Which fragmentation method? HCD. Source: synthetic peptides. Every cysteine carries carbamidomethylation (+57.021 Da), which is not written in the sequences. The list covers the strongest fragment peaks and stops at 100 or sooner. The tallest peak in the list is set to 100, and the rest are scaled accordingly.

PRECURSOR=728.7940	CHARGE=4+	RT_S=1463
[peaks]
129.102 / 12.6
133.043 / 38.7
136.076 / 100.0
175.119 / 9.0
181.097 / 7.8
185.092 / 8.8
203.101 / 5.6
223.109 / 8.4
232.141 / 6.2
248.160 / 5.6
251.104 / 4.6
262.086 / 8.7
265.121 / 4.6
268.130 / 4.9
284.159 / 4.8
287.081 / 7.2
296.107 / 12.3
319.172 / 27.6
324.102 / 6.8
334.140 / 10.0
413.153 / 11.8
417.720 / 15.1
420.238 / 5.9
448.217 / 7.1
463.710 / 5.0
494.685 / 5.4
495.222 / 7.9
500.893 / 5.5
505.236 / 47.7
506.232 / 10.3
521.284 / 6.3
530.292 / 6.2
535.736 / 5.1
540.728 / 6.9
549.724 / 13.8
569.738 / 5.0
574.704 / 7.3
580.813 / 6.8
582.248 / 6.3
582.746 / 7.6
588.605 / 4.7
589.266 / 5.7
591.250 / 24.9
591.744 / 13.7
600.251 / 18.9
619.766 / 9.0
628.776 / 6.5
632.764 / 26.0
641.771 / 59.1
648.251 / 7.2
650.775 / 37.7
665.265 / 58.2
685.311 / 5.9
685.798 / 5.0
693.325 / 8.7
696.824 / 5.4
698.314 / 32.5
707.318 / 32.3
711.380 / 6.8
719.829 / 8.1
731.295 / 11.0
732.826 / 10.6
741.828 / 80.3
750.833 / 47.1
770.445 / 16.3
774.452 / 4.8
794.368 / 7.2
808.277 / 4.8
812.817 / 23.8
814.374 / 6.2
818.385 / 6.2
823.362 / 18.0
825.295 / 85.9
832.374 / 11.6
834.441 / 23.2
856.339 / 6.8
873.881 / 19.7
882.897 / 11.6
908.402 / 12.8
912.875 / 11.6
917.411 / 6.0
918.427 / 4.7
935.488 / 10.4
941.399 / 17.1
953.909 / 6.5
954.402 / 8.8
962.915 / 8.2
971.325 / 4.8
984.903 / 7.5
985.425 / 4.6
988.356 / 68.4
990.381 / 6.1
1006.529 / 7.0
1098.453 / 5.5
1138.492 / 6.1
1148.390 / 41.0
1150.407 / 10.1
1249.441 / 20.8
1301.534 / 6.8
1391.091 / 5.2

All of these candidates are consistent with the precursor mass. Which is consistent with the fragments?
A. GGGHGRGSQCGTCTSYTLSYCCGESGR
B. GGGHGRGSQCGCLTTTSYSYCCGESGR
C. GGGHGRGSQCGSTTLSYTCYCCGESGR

Candidate C: GGGHGRGSQCGSTTLSYTCYCCGESGR.

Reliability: very strong
Annotated peaks: 133.04 (imm. C(cam)), 136.08 (imm. Y), 175.12 (y1), 185.09 (int. TT-H2O), 203.10 (int. TT), 223.11 (int. SY-CO), 232.14 (y2), 251.10 (int. SY), 262.09 (int. TC), 265.12 (int. YT), 296.11 (int. CY-CO), 319.17 (y3), 324.10 (int. CY), 413.15 (y7²⁺), 448.22 (y4), 494.69 (y8²⁺), 500.89 (b16³⁺), 505.24 (y5), 540.73 (b12-H2O²⁺), 549.72 (b12²⁺), 574.70 (y9²⁺), 591.25 (b13-H2O²⁺), 591.74 (b13-NH3²⁺), 600.25 (b13²⁺), 641.77 (b14-H2O²⁺), 648.25 (y6-NH3), 650.78 (b14²⁺), 665.27 (y6), 698.31 (b15-H2O²⁺), 707.32 (b15²⁺), 741.83 (b16-H2O²⁺), 750.83 (b16²⁺), 794.37 (b9), 808.28 (y7-NH3), 823.36 (b17-H2O²⁺), 825.30 (y7), 832.37 (b17²⁺), 873.88 (b18-H2O²⁺), 882.90 (b18²⁺), 953.91 (b19-H2O²⁺), 954.40 (b10), 962.92 (b19²⁺), 971.33 (y8-NH3), 988.36 (y8), 1098.45 (b12), 1148.39 (y9), 1249.44 (y10)